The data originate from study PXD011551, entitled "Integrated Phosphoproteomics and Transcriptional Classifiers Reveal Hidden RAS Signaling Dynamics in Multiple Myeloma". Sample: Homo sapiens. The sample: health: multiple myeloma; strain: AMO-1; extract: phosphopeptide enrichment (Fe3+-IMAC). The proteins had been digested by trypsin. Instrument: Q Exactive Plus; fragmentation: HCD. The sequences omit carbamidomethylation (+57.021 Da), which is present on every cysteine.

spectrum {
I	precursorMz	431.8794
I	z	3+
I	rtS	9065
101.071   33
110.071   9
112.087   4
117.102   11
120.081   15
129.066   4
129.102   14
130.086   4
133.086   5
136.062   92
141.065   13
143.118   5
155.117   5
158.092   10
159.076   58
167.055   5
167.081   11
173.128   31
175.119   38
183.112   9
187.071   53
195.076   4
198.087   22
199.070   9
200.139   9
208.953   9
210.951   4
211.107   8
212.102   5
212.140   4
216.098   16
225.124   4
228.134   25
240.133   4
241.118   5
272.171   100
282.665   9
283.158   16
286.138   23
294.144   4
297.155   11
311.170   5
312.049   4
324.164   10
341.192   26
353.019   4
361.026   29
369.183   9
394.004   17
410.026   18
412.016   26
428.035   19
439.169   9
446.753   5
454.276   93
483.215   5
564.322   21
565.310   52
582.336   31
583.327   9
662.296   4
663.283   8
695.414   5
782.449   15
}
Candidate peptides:
  DAVQSLQLS[Phospho]PR, secure
Formula: C51H89N16O21P | Calculated monoisotopic mass: 1292.6126 Da | Share of listed intensity explained: 51% | Protein's organism: Homo sapiens | Observed mass: 1292.616 Da
Explained peaks: 272.171 y2; 454.276 y4-98; 159.076 a2; 187.071 b2; 175.119 y1; 101.071 Imm-Q; 582.336 y5-98; 341.192 y3-98; 228.134 int(VQ); 286.138 b3; 198.087 int(QS-18); 216.098 int(QS); 782.449 y7-98; 158.092 y1-17; 200.139 int(VQ-28); 439.169 y3; 663.283 y5-17; 695.414 y6-98; 483.215 b5-18; 112.087 Imm-R-17; 662.296 y5-18